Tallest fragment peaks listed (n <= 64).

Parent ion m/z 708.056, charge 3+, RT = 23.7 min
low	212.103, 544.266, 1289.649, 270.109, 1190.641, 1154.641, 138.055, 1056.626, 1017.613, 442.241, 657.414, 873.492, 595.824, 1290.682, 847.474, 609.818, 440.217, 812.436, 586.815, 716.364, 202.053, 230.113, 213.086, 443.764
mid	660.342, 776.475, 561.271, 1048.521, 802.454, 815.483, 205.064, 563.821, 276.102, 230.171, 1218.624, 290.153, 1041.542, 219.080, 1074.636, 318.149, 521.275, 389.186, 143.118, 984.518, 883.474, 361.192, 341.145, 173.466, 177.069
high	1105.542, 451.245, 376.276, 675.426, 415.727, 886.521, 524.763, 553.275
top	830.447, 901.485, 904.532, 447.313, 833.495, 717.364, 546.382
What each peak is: 376.276 y1 +K[+229.1629]; 447.313 y2 +A; 546.382 y3 +V; 675.426 y4 +E; 776.475 y5 +T; 833.495 y6 +G; 904.532 y7 +A; 1017.613 y8 +I; 1074.636 y9 +G; 561.271 b3 +[+229.1629]-ESD; 660.342 b4 +V; 717.364 b5 +G; 830.447 b6 +L; 901.485 b7 +A; 1048.521 b8 +M[+15.9949]; 1105.542 b9 +G; 1218.624 b10 +I; 657.414 y4-H2O; 815.483 y6-H2O; 886.521 y7-H2O; 443.764 y7-H2O^2+; 1056.626 y9-H2O; 812.436 b6-H2O; 883.474 b7-H2O; 984.518 b8-CH4SO; 1041.542 b9-CH4SO; 802.454 a6; 873.492 a7; 177.069 internal-M[+15.9949]G-CO; 205.064 internal-M[+15.9949]G; 212.103 internal-AGT-H2O; 219.080 internal-AM[+15.9949]; 230.113 internal-AGT; 276.102 internal-AM[+15.9949]G; 318.149 internal-M[+15.9949]GI; 389.186 internal-GLAM[+15.9949]; 230.171 tag ion
Rank 1: [+229.1629]-ESDVGLAM[+15.9949]GIAGTEVAK[+229.1629], probability 99%
Modified residues: a TMT 6/10/11-plex tag on the N-terminus, oxidation on M8 and a TMT 6/10/11-plex tag on K17; Molecular formula: C85[13C]8H158N20[15N]2O31S; Share of listed intensity explained: 81%; Bond coverage: 14 of 16; Neutral mass: 2121.146 Da

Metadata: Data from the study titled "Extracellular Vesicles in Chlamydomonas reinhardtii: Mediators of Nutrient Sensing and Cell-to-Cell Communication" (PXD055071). Sample species: Chlamydomonas reinhardtii. Sample conditions: material: extracellular vesicles from culture medium. Peptides were produced with trypsin as the protease. Mass spectrometer Orbitrap Fusion, fragmentation HCD.